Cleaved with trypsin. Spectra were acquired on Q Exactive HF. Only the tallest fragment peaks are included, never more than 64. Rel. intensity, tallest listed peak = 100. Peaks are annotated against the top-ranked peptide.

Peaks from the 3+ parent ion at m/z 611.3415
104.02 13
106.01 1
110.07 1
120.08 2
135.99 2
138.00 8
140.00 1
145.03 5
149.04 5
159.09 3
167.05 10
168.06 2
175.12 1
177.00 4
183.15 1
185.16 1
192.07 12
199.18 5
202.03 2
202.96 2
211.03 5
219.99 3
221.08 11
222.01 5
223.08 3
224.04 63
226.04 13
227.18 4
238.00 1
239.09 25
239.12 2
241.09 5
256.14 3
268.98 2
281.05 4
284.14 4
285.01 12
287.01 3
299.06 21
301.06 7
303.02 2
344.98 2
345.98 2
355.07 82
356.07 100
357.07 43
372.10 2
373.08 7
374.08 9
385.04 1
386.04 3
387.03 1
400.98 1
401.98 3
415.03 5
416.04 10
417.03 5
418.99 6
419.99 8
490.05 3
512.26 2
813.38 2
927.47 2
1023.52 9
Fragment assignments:
immonium H	110.07
immonium W	159.09
y(1)	175.12
a(2)	199.18
b(2)	227.18
y(9)++	512.26
y(7)	813.38
y(9)	1023.52
Top hit: LLVLSPWPLGLDDTHR
Probability: 0.85
Could also be: something unlisted 0.15
Elemental formula: C85H134N22O23
Calculated mass: 1830.9992 Da
Intensity explained: 5%
Residues the ladder does not order: V3-W7, P8-L9, G10-H15